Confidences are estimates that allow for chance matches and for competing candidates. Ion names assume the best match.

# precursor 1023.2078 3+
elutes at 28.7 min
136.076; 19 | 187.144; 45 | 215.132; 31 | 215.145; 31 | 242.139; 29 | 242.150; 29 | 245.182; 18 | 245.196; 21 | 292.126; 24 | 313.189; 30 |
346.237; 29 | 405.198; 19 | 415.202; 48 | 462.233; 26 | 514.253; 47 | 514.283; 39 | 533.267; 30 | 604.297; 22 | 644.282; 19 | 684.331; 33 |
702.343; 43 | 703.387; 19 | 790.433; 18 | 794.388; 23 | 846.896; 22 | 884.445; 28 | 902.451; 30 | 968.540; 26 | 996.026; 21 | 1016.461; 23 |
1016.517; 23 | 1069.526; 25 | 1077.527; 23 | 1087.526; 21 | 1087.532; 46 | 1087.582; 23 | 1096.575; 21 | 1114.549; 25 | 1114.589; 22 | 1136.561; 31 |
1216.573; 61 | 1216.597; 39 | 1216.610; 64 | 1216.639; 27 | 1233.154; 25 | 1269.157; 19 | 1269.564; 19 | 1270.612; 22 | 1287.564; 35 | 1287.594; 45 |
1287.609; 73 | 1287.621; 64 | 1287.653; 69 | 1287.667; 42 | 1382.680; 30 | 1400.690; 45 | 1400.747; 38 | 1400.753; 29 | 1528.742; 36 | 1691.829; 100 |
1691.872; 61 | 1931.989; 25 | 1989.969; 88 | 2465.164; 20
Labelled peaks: 245.182: y2; 346.237: y3; 415.202: b4; 702.343: b7; 902.451: b9; 1016.517: b10; 1087.532: b11; 1216.597: b12; 1287.621: b13; 1400.690: b14; 1528.742: b15; 1691.829: b16; 1989.969: b19; 684.331: b7-18; 884.445: b9-18; 1069.526: b11-18; 1270.612: b13-17; 1382.680: b14-18; 462.233: int(YLQG); 533.267: int(QYLQ); 136.076: immonium Y
Putative peptide: VPSMVSTSLNAEALQYLQGYLQAASVTLL, probability 90%
Mods: none
Monoisotopic mass: 3066.5947 Da
Matched intensity: 38%
Bonds covered: 13 of 28
Order taken from the database: V1-M4, V5-T7, S8-L9, L17-G19, Y20-V26

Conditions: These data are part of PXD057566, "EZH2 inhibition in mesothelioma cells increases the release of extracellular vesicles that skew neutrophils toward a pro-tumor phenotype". The sample originates from Homo sapiens. The sample: strain: MSTO-211H; health: malignant pleural mesothelioma; material: spheroid cell lysate; treatment: EPZ-6438 (tazemetostat); dose: 10 µM; time: 72 h; setting: multicellular spheroids; method: micro-LC C18, TripleTOF 5600+, positive mode. The peptides come from proteins digested with trypsin.